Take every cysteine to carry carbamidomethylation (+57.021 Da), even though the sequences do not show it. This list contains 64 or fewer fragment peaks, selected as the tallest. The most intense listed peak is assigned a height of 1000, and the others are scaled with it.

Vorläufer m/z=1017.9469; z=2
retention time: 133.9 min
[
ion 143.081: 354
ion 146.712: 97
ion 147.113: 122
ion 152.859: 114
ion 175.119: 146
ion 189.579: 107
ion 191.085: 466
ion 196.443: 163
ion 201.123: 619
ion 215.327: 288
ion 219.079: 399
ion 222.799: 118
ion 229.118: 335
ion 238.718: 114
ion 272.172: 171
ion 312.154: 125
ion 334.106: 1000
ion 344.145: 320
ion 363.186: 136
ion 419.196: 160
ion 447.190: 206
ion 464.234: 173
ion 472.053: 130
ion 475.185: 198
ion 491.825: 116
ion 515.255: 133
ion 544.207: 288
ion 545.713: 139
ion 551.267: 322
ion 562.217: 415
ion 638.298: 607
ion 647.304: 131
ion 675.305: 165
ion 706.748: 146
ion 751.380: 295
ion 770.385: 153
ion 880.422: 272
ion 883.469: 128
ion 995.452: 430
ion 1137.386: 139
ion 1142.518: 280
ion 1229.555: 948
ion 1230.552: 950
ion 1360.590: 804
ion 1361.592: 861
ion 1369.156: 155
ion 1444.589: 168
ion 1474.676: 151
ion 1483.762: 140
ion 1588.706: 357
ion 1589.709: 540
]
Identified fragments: 147.113 [y1] | 363.186 [y3] | 464.234 [y4] | 551.267 [y5] | 638.298 [y6] | 751.380 [y7] | 880.422 [y8] | 995.452 [y9] | 1142.518 [y10] | 1229.555 [y11] | 1360.590 [y12] | 1588.706 [y14] | 219.079 [b2] | 334.106 [b3] | 447.190 [b4] | 562.217 [b5] | 675.305 [b6] | 544.207 [b5-H2O] | 191.085 [a2] | 419.196 [a4] | 647.304 [a6] | 201.123 [int. LS] | 229.118 [int. DI] | 344.145 [int. DID] | 475.185 [int. MDID] | 1230.552 [y11 M+1] | 1361.592 [y12 M+1] | 1589.709 [y14 M+1]
Suggested sequence: SMDIDLMSFDELSSTSEK, 0.99
PTMs: none
Formula: C84H135N19O35S2
Intensity explained: 77%
Taxon: Sparus aurata
Order not shown by the fragments: S1-M2, S16-E17

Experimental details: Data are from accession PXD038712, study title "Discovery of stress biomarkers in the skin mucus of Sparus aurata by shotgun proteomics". The sample material stems from Sparus aurata. Recorded for this sample: material: skin mucus; treatment: hypoxia. Protease used: trypsin. The mass spectrometer used for acquisition was Q Exactive.